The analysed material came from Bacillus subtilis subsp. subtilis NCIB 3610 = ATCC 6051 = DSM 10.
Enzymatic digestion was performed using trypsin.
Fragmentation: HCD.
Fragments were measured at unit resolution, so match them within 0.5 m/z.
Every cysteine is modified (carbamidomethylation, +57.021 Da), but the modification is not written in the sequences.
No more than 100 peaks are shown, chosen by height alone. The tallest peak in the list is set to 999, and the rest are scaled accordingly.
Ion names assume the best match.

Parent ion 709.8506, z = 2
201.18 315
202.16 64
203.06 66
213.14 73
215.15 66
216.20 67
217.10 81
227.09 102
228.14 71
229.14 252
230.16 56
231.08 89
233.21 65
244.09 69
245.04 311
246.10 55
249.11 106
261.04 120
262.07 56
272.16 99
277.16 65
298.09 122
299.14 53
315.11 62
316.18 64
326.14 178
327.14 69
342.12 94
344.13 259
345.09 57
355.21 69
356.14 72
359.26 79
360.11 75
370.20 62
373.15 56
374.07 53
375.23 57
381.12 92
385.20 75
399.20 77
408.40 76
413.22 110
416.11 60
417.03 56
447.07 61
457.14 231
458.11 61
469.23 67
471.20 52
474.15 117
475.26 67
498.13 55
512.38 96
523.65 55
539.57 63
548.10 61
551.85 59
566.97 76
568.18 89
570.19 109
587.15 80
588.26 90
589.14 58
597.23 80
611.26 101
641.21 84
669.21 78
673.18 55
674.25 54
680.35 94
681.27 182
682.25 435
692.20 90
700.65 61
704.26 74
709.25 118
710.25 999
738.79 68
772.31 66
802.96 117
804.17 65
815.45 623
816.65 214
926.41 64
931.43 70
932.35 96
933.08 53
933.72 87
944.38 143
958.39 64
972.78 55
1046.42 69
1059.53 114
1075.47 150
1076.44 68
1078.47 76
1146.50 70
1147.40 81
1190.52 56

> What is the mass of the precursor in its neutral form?
Neutral mass = 2 × (m/z − 1.00728) = 1417.687 Da.

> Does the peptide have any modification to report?
No.

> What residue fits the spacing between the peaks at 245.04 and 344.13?
Gap of 99.09 observed, consistent with residue mass 99.07 for valine (V).

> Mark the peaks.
[(246.10, "y2+"), (359.26, "y3+"), (474.15, "y4+"), (815.45, "y7+"), (944.38, "y8+"), (1075.47, "y9+"), (245.04, "b2+"), (344.13, "b3+"), (229.14, "y2-NH3+"), (926.41, "y8-H2O+"), (227.09, "b2-H2O+"), (326.14, "b3-H2O+"), (457.14, "b4-H2O+"), (217.10, "a2+"), (316.18, "a3+"), (458.11, "b4-H2O+ 13C"), (1076.44, "y9+ 13C")]

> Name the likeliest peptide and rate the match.
EDVMEPMIDLVK
Certainty: 99%